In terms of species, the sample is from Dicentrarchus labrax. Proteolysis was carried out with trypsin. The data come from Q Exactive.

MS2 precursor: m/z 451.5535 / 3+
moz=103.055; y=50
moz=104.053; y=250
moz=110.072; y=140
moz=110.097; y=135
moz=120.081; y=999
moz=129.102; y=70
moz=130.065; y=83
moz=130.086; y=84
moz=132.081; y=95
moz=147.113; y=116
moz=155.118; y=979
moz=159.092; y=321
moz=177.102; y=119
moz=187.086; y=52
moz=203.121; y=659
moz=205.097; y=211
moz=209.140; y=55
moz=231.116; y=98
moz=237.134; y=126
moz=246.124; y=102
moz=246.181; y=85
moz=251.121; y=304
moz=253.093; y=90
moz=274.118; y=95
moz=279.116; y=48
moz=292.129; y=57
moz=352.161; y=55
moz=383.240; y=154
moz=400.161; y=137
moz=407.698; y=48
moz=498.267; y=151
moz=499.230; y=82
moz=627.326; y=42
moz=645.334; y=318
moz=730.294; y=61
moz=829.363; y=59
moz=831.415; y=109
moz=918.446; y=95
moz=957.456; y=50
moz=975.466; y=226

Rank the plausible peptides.
VMFGSWFDHVK
Confidence: firm

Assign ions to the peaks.
y1 147.11, y2 246.18, y3 383.24, y4 498.27, y5 645.33, y6 831.42, y7 918.45, y8 975.47, b2 231.12, y1-18 129.10, y1-17 130.09, y5-18 627.33, y6-17^2 407.70, y8-18 957.46, a2 203.12, internal FG-28 177.10, internal FG 205.10, internal HV-28 209.14, internal HV 237.13, internal SW-28 246.12, internal MF-28 251.12, internal DH 253.09, internal SW 274.12, internal MF 279.12, internal FGS 292.13, internal DHV 352.16, internal FDH 400.16, internal FDHV 499.23, imm M 104.05, imm H 110.07, imm F 120.08, imm W 159.09

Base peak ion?
m/z 120.081 is imm F: the immonium ion of phenylalanine.

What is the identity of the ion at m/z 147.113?
Peak m/z 147.113 -> y1: the last residue (K), charge 1+.

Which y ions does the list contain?
y1, y2, y3, y4, y5, y6, y7 and y8.

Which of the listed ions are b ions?
b2.